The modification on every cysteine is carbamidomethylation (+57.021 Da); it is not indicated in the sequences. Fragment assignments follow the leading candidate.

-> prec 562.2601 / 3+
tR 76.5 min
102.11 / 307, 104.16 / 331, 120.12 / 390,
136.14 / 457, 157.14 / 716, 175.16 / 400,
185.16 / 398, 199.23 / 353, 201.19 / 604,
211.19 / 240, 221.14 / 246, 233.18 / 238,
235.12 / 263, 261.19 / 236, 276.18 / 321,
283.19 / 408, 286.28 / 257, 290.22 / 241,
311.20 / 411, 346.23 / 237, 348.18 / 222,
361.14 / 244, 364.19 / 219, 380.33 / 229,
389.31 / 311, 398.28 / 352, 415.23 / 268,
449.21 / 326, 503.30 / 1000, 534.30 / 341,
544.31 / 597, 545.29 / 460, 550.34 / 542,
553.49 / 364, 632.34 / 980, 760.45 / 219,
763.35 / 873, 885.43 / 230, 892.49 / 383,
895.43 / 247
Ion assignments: 175.16: y1, 276.18: y2, 389.31: y3, 503.30: y4, 632.34: y5, 763.35: y6, 892.49: y7, 185.16: b2, 286.28: b3, 415.23: b4-18, 157.14: a2 or y1-18, 104.16: M immonium, 120.12: F immonium
Suggested sequence: ALTFCEAEMENLTR
P(correct): 99%
Modified residues: only the fixed ones
Elemental formula: C70H113N19O25S2
Matched intensity: 43%
Precursor neutral mass: 1683.758 Da

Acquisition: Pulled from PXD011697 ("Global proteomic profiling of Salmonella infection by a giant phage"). Sample conditions: organism: Salmonella enterica serovar Typhimurium; material: cells; medium: M9CA medium with glucose. Digestion was done with trypsin. Acquired on Orbitrap Fusion Lumos. Low-resolution MS/MS; allow 0.5 m/z on fragment masses.